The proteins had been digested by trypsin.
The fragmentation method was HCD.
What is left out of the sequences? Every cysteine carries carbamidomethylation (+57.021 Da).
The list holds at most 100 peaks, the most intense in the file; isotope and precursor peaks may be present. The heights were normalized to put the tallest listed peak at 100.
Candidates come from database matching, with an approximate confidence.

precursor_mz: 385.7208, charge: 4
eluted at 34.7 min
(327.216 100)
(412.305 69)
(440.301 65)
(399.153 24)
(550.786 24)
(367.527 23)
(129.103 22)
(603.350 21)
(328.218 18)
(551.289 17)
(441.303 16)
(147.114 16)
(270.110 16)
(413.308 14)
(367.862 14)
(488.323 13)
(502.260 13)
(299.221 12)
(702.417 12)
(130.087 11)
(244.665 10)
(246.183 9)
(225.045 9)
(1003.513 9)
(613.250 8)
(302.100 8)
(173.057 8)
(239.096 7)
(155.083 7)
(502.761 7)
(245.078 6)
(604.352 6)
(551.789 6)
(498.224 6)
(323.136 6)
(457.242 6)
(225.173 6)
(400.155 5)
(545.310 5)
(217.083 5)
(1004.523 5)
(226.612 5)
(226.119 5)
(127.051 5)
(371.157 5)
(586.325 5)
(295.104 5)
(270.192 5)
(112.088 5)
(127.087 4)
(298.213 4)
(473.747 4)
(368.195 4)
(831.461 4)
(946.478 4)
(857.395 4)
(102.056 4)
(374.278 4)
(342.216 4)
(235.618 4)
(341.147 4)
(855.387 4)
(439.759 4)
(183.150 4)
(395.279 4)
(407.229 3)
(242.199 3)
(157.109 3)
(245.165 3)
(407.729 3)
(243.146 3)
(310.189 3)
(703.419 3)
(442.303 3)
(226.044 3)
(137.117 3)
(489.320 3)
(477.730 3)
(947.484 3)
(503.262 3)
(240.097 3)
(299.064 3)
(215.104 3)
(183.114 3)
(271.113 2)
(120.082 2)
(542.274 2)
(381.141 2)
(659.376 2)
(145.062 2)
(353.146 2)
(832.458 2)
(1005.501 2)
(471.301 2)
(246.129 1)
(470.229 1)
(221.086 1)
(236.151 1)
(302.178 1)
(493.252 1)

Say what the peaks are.
147.114 y1 +K | 246.183 y2 +V | 374.278 y3 +K | 488.323 y4 +N | 244.665 y4 2+ | 603.350 y5 +D | 302.178 y5 2+ | 702.417 y6 +V | 831.461 y7 +E | 473.747 y8 2+ +D | 1003.513 y9 +G | 502.260 y9 2+ | 550.786 y10 2+ +P | 367.527 y10 3+ | 270.192 b2 +RL | 327.216 b3 +G | 440.301 b4 +L | 129.103 y1-H2O | 130.087 y1-NH3 | 236.151 y4-NH3 2+ | 586.325 y5-NH3 | 407.229 y7-H2O 2+ | 493.252 y9-H2O 2+ | 542.274 y10-NH3 2+ | 127.087 b2-NH3 2+ | 310.189 b3-NH3 | 242.199 a2 | 299.221 a3 | 412.305 a4 | 145.062 int GD-CO | 155.083 int PG | 173.057 int GD | 215.104 int VD | 217.083 int DE-CO | 243.146 int NK | 245.078 int DE | 270.110 int PGD | 302.100 int GDE | 342.216 int NKV | 399.153 int PGDE | 457.242 int VDNK | 498.224 int PGDEV | 613.250 int PGDEVD | 102.056 Imm-E | 112.088 Imm-R-NH3 | 245.165 y4 2+ isotope | 271.113 int PGD isotope | 328.218 b3 isotope | 367.862 y10 3+ isotope | 368.195 y10 3+ 2nd isotope | 400.155 int PGDE isotope | 407.729 y7-H2O 2+ isotope | 413.308 a4 isotope | 441.303 b4 isotope | 442.303 b4 2nd isotope | 502.761 y9 2+ isotope | 503.262 y9 2+ 2nd isotope | 551.289 y10 2+ isotope | 551.789 y10 2+ 2nd isotope | 604.352 y5 isotope | 703.419 y6 isotope | 832.458 y7 isotope | 1004.523 y9 isotope

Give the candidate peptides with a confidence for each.
RLGLPGDEVDNKVK
Confidence: 99%